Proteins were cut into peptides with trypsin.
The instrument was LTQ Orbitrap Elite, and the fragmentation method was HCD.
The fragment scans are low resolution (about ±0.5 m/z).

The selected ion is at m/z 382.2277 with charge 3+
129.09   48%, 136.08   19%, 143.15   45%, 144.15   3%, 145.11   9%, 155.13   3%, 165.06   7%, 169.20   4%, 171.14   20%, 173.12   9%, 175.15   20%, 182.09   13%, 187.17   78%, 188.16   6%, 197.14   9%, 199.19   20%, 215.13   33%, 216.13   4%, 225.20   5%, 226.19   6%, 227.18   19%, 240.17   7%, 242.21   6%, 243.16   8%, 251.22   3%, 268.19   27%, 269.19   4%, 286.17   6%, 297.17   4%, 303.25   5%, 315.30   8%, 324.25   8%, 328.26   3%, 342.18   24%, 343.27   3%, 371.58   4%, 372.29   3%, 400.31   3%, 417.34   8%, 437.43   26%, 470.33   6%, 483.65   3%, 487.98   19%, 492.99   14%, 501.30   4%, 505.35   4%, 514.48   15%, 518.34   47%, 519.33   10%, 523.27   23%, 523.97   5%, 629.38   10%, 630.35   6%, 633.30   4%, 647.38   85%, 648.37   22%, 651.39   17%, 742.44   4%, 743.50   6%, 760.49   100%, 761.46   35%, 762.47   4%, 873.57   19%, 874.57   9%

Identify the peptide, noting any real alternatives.
VATLLETNKR (0.99)

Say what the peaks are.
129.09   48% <none>, 136.08   19% <none>, 143.15   45% <a2>, 144.15   3% <none>, 145.11   9% <none>, 155.13   3% <none>, 165.06   7% <none>, 169.20   4% <none>, 171.14   20% <b2>, 173.12   9% <none>, 175.15   20% <y1>, 182.09   13% <none>, 187.17   78% <none>, 188.16   6% <none>, 197.14   9% <none>, 199.19   20% <none>, 215.13   33% <none>, 216.13   4% <none>, 225.20   5% <none>, 226.19   6% <none>, 227.18   19% <none>, 240.17   7% <none>, 242.21   6% <none>, 243.16   8% <none>, 251.22   3% <none>, 268.19   27% <none>, 269.19   4% <none>, 286.17   6% <none>, 297.17   4% <none>, 303.25   5% <y2>, 315.30   8% <none>, 324.25   8% <y5^2+>, 328.26   3% <none>, 342.18   24% <none>, 343.27   3% <none>, 371.58   4% <none>, 372.29   3% <none>, 400.31   3% <none>, 417.34   8% <y3>, 437.43   26% <y7^2+>, 470.33   6% <none>, 483.65   3% <none>, 487.98   19% <y8^2+>, 492.99   14% <none>, 501.30   4% <y4-17>, 505.35   4% <none>, 514.48   15% <y9-18^2+>, 518.34   47% <y4>, 519.33   10% <y4 M+1>, 523.27   23% <y9^2+>, 523.97   5% <none>, 629.38   10% <y5-18>, 630.35   6% <none>, 633.30   4% <none>, 647.38   85% <y5>, 648.37   22% <y5 M+1>, 651.39   17% <none>, 742.44   4% <y6-18>, 743.50   6% <none>, 760.49   100% <y6>, 761.46   35% <y6 M+1>, 762.47   4% <none>, 873.57   19% <y7>, 874.57   9% <y7 M+1>

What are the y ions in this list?
y1, y2, y3, y4, y5, y6, y7, y8 and y9.

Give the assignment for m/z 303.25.
mz=303.25; ion=y2; description=the last 2 residues (KR), charge 1+

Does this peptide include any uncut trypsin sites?
1 altogether: after K9.